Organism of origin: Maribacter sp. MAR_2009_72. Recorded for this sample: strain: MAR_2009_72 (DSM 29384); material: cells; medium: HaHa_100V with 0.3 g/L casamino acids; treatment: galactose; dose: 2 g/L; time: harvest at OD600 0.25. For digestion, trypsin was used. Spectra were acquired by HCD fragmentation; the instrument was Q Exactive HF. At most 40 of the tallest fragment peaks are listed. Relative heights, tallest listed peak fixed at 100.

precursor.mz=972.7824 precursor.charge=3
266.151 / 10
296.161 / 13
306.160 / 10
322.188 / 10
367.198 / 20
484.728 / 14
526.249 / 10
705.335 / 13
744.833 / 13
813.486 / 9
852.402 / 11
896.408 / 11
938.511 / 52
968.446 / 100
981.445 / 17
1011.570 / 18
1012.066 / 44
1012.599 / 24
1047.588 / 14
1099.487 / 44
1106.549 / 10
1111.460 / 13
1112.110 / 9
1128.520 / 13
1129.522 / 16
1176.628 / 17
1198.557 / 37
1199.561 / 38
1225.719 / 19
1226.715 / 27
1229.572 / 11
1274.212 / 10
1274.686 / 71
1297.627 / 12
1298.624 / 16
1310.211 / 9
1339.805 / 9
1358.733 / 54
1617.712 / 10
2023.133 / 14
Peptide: SGFYHLFEFTSTGEVVM(+15.99)PYEQEFR 90%
Modified residues: oxidation on M17 | Chemical formula: C135H186N30O41S | Monoisotopic mass: 2915.3112 Da | Precursor mass error: +4.8 ppm | Cleavages seen: 7 of 23 | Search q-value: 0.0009 | Source protein: Small ribosomal subunit protein bS6 (rpsF, A0A223VBL3) | Neutral mass: 2915.325 Da | Residues the ladder does not order: S1-L6, S11-M17, P18-E22, F23-R24
Assigned peaks:
y2	322.19
y7^2	484.73
b6	705.34
b7	852.40
y7	968.45
b8	981.45
b9	1128.52
b9 iso1	1129.52
b10	1229.57